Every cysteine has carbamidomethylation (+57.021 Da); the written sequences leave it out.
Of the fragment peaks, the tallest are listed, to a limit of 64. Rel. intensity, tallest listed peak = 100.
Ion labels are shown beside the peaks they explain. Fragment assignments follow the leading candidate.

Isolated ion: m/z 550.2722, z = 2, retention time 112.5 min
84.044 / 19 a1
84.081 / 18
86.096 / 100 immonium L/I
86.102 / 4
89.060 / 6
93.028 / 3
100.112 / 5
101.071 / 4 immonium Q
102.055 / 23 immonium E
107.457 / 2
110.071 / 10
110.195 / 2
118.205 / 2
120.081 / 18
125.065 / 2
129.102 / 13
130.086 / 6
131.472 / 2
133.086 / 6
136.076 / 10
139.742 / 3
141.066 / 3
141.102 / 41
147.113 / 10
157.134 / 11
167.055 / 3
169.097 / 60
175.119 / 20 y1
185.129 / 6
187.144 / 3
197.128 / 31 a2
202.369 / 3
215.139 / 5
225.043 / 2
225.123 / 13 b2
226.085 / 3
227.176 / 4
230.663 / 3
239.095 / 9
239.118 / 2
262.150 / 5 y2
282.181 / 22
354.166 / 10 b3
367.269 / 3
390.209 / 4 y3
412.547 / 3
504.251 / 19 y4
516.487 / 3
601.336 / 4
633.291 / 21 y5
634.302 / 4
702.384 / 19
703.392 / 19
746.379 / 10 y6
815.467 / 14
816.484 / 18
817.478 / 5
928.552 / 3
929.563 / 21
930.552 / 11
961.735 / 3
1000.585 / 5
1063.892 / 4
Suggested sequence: (-17.03)-QIELENQSR
Est. probability: 99%
Modified residues: cyclisation to pyroglutamate on the N-terminus; Formula: C45H74N14O18; Theoretical neutral mass: 1098.5306 Da; Error: -0.6 ppm; Share of listed intensity explained: 39%; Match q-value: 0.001; Observed mass: 1098.530 Da; Stretches of unproven order: Q1-I2

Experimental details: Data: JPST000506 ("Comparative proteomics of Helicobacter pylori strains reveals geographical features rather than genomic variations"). The sample: organism: Helicobacter pylori. For digestion, trypsin was used.